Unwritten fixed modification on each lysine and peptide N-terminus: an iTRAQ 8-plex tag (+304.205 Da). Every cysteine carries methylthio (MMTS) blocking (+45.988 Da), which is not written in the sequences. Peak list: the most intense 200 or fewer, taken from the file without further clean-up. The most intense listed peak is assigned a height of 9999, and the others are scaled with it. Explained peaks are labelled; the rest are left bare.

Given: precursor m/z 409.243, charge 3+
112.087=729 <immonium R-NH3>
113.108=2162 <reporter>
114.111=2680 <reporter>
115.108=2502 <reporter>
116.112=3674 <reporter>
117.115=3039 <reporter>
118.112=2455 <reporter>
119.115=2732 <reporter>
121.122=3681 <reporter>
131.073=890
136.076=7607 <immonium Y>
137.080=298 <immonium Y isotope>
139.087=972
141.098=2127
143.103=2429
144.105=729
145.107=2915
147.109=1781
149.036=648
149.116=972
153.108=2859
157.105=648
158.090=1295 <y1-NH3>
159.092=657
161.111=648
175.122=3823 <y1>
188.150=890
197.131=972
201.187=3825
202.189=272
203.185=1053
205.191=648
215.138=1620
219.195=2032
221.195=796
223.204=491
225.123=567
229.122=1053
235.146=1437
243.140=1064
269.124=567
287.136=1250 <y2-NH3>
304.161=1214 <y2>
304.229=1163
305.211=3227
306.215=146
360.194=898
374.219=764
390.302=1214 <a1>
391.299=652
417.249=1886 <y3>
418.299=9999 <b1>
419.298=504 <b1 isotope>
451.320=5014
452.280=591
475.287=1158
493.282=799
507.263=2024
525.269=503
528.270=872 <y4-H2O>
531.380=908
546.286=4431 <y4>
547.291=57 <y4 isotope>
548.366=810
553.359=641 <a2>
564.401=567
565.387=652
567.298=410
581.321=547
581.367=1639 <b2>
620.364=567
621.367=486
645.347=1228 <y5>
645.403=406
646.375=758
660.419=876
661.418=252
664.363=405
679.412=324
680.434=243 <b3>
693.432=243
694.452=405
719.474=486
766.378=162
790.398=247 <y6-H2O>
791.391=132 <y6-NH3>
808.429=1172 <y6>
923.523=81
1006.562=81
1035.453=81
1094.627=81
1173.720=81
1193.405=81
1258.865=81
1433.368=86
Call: IYVEIER
Certainty: 98%
Modified residues: only the fixed ones; Theoretical neutral mass: 1224.7021 Da; Bonds covered: 6 of 6; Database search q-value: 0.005; Neutral mass: 1224.707 Da; Order not fixed by the main ion series: none

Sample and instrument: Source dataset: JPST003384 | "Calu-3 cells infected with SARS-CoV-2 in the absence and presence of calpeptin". The sample comes from Homo sapiens. The protease here was trypsin. The spectra were recorded on TripleTOF 5600.